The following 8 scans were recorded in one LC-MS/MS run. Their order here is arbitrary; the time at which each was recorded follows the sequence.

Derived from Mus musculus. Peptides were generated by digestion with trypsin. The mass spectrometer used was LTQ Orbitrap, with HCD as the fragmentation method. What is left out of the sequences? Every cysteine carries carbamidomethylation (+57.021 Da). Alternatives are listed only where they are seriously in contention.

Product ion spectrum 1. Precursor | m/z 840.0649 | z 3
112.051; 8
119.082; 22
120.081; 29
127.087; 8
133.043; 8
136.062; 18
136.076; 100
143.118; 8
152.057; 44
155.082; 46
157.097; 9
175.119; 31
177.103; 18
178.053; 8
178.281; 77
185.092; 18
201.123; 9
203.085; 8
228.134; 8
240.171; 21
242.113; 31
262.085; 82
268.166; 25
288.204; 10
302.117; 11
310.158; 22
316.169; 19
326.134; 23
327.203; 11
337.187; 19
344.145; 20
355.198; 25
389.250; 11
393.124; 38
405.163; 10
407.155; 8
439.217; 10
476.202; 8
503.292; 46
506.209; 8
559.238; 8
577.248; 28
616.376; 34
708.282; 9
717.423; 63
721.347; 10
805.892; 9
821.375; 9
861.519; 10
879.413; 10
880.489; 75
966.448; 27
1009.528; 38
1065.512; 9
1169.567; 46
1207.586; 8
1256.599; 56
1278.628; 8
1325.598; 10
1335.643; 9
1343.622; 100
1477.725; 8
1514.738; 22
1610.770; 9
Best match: TCMIAMISPGISSCEYTLNTLR
Confidence in the match: 0.99
Could also be: none
Ion assignments: 127.087 [int PG-CO], 133.043 [immonium C(cam)], 136.076 [immonium Y], 155.082 [int PG], 157.097 [int SP-CO], 175.119 [y1], 185.092 [int SP], 201.123 [int IS], 203.085 [int AM], 228.134 [int LN], 242.113 [int SPG], 262.085 [b2], 268.166 [int PGI], 288.204 [y2], 316.169 [int MIA], 355.198 [int ISPG], 389.250 [y3], 393.124 [b3], 405.163 [int CMI], 476.202 [int CMIA], 503.292 [y4], 506.209 [b4], 559.238 [b5-H2O], 577.248 [b5], 616.376 [y5], 708.282 [b6], 717.423 [y6], 805.892 [y14++], 821.375 [b7], 880.489 [y7], 1009.528 [y8], 1169.567 [y9], 1256.599 [y10], 1325.598 [y11-H2O], 1343.622 [y11], 1610.770 [y14]
Recorded at 100.9 min

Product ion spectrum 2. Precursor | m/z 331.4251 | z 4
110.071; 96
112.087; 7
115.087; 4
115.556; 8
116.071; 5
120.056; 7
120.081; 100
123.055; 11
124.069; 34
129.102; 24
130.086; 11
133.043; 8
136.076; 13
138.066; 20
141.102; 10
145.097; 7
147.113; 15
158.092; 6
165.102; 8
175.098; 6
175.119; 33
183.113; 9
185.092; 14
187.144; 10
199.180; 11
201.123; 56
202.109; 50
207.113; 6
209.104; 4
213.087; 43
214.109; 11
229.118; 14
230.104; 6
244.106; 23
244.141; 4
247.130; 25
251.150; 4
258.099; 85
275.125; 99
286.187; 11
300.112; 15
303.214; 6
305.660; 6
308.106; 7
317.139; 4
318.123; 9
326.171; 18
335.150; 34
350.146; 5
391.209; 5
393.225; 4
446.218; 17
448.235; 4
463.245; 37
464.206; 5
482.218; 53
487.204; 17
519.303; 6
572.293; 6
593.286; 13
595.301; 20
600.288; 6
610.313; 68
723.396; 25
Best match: HHPDLIFCRK
Confidence in the match: 0.99
Could also be: none
Ion assignments: 110.071 [immonium H], 112.087 [immonium R-NH3], 120.081 [immonium F], 129.102 [y1-H2O], 130.086 [y1-NH3], 133.043 [immonium C(cam)], 138.066 [b2++], 147.113 [y1], 185.092 [int PD-CO], 201.123 [int DL-CO], 213.087 [int PD], 229.118 [int DL], 244.106 [b4++], 247.130 [a2], 275.125 [b2], 286.187 [y2-NH3], 303.214 [y2], 305.660 [y4++], 308.106 [int FC], 317.139 [int CR], 326.171 [int PDL], 350.146 [int HPD], 446.218 [y3-NH3], 463.245 [y3], 464.206 [int FCR], 487.204 [b4], 572.293 [a5], 593.286 [y4-NH3], 600.288 [b5], 610.313 [y4], 723.396 [y5]
Recorded at 40.5 min

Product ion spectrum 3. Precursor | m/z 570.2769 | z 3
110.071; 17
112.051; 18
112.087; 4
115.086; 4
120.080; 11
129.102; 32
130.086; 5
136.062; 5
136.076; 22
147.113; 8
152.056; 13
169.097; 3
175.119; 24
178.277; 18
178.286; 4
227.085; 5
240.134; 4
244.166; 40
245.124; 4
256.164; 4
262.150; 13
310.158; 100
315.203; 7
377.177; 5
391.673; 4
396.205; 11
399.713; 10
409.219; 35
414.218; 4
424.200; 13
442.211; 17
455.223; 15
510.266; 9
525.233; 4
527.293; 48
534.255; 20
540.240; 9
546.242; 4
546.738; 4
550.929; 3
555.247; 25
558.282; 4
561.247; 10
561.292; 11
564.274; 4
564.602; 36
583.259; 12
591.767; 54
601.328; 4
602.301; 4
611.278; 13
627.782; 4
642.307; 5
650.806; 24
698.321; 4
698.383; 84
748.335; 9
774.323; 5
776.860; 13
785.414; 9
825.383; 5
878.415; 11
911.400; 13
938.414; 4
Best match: RAALDDRYHSDFSR
Confidence in the match: 0.99
Could also be: none
Ion assignments: 110.071 [immonium H], 112.087 [immonium R-NH3], 120.080 [immonium F], 136.076 [immonium Y], 175.119 [y1], 245.124 [y2-NH3], 256.164 [int AAL], 262.150 [y2], 399.713 [b7++], 409.219 [y3], 510.266 [b5-NH3], 527.293 [b5], 534.255 [y8++], 564.274 [parent-H2O+++], 564.602 [parent-NH3+++], 583.259 [y9-NH3++], 591.767 [y9++], 611.278 [y5], 650.806 [b11++], 748.335 [y6], 776.860 [y13++], 911.400 [y7]
Recorded at 41.5 min

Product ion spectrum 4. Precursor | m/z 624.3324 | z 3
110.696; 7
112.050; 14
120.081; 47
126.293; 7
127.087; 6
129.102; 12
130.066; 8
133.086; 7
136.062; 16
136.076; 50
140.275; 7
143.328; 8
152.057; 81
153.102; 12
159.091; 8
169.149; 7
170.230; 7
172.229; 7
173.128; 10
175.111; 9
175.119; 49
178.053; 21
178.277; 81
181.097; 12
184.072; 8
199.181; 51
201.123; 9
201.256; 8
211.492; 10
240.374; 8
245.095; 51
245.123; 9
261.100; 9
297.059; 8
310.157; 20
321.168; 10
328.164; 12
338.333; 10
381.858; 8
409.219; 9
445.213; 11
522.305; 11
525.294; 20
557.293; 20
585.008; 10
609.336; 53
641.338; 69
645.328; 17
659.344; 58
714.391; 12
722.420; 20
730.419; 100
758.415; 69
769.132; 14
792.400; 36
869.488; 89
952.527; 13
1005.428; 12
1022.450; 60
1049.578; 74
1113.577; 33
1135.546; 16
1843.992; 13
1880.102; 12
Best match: RNSSLTVPM[+15.9949]FLSLFSR
Confidence in the match: 0.99
Could also be: none
Ion assignments: 120.081 [immonium F], 175.119 [y1], 245.123 [y2-NH3], 321.168 [b6-H2O++], 409.219 [y3], 445.213 [b4], 522.305 [y4], 525.294 [y9-CH4SO++], 557.293 [y9++], 609.336 [y5], 641.338 [b6-H2O], 659.344 [b6], 722.420 [y6], 730.419 [a7], 758.415 [b7], 869.488 [y7], 952.527 [y8-CH4SO], 1049.578 [y9-CH4SO], 1113.577 [y9]
Recorded at 102.5 min

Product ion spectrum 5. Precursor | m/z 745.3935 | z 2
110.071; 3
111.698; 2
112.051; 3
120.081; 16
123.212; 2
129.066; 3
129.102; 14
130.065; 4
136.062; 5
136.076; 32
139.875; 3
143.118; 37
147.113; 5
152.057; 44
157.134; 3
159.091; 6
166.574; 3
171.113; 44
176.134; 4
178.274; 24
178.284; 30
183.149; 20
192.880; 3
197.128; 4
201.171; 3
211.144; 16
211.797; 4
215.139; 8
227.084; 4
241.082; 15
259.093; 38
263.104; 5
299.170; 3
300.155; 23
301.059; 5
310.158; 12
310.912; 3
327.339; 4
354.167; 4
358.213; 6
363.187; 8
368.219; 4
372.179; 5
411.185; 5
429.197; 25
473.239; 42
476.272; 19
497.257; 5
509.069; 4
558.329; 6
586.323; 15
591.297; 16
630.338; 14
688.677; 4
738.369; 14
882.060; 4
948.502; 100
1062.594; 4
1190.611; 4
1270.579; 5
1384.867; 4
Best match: GLEEIPIFDISEK
Confidence in the match: 0.99
Could also be: none
Ion assignments: 120.081 [immonium F], 129.102 [y1-H2O], 143.118 [a2], 147.113 [y1], 171.113 [b2], 183.149 [int IP-CO], 211.144 [int IP], 241.082 [int EE-H2O], 259.093 [int EE], 263.104 [int FD], 300.155 [b3], 354.167 [int LEE-H2O], 358.213 [int PIF], 363.187 [y3], 372.179 [int LEE], 411.185 [b4-H2O], 429.197 [b4], 473.239 [int PIFD], 476.272 [y4], 586.323 [int PIFDI], 591.297 [y5], 738.369 [y6], 948.502 [y8]
Recorded at 102.1 min

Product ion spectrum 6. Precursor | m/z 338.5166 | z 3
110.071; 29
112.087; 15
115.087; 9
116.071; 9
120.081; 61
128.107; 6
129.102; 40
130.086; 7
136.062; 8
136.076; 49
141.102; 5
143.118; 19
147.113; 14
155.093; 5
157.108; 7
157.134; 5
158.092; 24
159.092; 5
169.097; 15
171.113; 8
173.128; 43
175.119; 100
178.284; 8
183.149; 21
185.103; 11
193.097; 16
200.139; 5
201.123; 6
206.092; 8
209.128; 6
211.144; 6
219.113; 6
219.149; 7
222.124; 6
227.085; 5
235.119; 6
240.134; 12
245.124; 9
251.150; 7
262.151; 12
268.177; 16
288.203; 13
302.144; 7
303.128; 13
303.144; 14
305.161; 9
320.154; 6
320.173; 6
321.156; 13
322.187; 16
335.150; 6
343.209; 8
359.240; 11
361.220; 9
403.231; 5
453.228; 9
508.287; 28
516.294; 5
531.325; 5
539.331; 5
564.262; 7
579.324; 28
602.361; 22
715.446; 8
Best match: KRFEMFR
Confidence in the match: 0.95
Could also be: none
Ion assignments: 112.087 [immonium R-NH3], 120.081 [immonium F], 157.108 [y1-H2O], 158.092 [y1-NH3], 175.119 [y1], 268.177 [b2-NH3], 305.161 [y2-NH3], 322.187 [y2], 453.228 [y3], 564.262 [y4-H2O]
Recorded at 45.6 min

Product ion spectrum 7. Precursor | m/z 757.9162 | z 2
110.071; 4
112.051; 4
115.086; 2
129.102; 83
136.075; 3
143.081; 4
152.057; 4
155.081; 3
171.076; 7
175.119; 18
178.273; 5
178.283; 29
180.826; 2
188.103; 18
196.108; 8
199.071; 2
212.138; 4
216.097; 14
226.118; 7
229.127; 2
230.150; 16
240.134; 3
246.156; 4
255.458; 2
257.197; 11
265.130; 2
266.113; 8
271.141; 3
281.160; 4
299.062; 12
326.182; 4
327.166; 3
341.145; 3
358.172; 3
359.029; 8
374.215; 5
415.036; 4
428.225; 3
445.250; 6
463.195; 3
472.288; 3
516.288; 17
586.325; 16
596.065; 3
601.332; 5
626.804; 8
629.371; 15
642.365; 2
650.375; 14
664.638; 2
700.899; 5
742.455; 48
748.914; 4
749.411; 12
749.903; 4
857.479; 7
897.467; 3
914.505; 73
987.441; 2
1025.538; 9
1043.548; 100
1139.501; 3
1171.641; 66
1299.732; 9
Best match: NTKKEGDLLAAQAR
Confidence in the match: 0.99
Could also be: none
Ion assignments: 115.086 [int AA-CO], 143.081 [int AA], 175.119 [y1], 188.103 [a2], 199.071 [b2-NH3], 212.138 [int TK-H2O], 216.097 [b2], 229.127 [y2-NH3], 230.150 [int TK], 246.156 [y2], 257.197 [int KK], 271.141 [int AAQ], 326.182 [b3-H2O], 327.166 [b3-NH3], 374.215 [y3], 428.225 [y4-NH3], 445.250 [y4], 472.288 [b4], 516.288 [y5], 586.325 [y11++], 601.332 [b5], 629.371 [y6], 650.375 [y12++], 700.899 [y13++], 742.455 [y7], 748.914 [parent-H2O++], 749.411 [parent-NH3++], 857.479 [y8], 914.505 [y9], 1025.538 [y10-H2O], 1043.548 [y10], 1171.641 [y11], 1299.732 [y12]
Recorded at 36.4 min

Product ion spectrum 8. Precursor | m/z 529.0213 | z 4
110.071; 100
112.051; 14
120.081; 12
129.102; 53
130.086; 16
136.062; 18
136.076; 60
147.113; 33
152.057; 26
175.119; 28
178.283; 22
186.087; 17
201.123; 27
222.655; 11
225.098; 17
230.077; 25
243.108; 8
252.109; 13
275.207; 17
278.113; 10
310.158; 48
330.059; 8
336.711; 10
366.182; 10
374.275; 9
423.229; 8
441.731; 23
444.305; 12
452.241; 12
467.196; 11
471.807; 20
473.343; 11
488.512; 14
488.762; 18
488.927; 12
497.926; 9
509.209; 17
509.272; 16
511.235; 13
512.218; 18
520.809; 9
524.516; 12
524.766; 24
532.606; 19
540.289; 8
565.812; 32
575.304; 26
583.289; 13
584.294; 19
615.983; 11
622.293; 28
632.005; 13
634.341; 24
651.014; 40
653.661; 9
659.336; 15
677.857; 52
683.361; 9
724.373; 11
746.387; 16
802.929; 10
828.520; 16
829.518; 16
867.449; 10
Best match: HNQELHSHLSEEIDRLR
Confidence in the match: 0.99
Could also be: none
Ion assignments: 110.071 [immonium H], 175.119 [y1], 222.655 [y3++], 252.109 [b2], 336.711 [y5++], 366.182 [b9+++], 423.229 [y10+++], 444.305 [y3], 452.241 [y11+++], 497.926 [y12+++], 509.209 [b4], 509.272 [y8++], 524.516 [parent-H2O++++], 524.766 [parent-NH3++++], 565.812 [y9++], 622.293 [b5], 634.341 [y10++], 659.336 [y16+++], 677.857 [y11++], 746.387 [y12++], 802.929 [y13++], 867.449 [y14++]
Recorded at 51.8 min